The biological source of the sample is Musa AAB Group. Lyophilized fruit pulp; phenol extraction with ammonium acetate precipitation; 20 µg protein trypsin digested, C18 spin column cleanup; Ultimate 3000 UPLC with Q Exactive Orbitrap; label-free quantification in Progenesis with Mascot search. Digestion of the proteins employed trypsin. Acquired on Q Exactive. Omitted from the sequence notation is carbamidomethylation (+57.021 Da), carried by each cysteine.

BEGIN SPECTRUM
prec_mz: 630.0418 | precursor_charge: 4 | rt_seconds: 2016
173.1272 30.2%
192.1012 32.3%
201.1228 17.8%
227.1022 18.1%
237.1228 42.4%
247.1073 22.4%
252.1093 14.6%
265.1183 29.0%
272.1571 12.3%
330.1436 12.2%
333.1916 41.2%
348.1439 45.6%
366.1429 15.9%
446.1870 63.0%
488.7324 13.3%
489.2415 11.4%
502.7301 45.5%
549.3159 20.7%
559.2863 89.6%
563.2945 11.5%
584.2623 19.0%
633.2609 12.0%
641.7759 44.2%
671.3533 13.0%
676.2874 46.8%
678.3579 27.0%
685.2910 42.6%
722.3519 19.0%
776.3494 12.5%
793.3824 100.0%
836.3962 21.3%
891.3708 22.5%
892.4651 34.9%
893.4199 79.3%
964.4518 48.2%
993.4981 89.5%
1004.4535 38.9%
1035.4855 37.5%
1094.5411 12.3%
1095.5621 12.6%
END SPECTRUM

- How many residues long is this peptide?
  22 residues.

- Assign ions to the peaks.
  333.1916 -> y2 +WK | 559.2863 -> y4 +PE | 722.3519 -> y5 +Y | 836.3962 -> y6 +N | 893.4199 -> y7 +G | 964.4518 -> y8 +A | 1035.4855 -> y9 +A | 252.1093 -> b2 +NH | 776.3494 -> b7 | 891.3708 -> b8 +D | 446.1870 -> b8++ | 1004.4535 -> b9 +L | 502.7301 -> b9++ | 584.2623 -> b10++ +Y | 641.7759 -> b11++ +D | 685.2910 -> b12++ +S | 265.1183 -> b5-H2O++ | 633.2609 -> b11-NH3++ | 676.2874 -> b12-H2O++ | 173.1272 -> internal SI-CO | 201.1228 -> internal SI | 227.1022 -> internal PE

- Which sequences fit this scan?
  1. NHSHATQDLYDSIAAGNYPEWK (prob. 99%)
Looks chimeric with: YTTVDEFLNR/2 at m/z 629.31, with 549.3159 -> y4 | 678.3579 -> y5 | 793.3824 -> y6 | 993.4981 -> y8 | 1094.5411 -> y9